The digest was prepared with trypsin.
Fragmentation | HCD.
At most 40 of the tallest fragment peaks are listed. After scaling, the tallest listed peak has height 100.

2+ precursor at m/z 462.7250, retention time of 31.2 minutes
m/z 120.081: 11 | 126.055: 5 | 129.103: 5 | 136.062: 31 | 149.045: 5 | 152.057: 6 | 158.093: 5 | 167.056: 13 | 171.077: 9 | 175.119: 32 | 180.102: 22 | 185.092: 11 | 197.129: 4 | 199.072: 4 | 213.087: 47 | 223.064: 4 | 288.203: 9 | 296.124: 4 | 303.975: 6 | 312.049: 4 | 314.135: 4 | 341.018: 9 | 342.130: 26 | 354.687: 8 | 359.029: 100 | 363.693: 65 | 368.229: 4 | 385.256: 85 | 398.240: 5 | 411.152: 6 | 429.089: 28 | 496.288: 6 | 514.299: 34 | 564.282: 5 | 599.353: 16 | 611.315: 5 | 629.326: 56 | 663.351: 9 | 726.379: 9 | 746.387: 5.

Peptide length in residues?
The peptide has 8 residues.

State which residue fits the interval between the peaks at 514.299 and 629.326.
Gap 115.027: aspartate (D), residue mass 115.027.

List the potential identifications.
(-17.03)-QSPDEPLR
Confidence: 0.99

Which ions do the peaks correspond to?
158.093 y1-NH3
171.077 a2
175.119 y1
185.092 int SP
199.072 b2
213.087 int PD
288.203 y2
296.124 b3
342.130 int PDE
354.687 y6-H2O++
363.693 y6++
368.229 y3-NH3
385.256 y3
411.152 b4
496.288 y4-H2O
514.299 y4
611.315 y5-H2O
629.326 y5
726.379 y6

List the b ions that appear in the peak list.
b2, b3 and b4.

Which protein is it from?
TAR DNA-binding protein 43 (Tardbp, Q921F2), residues 182 to 189.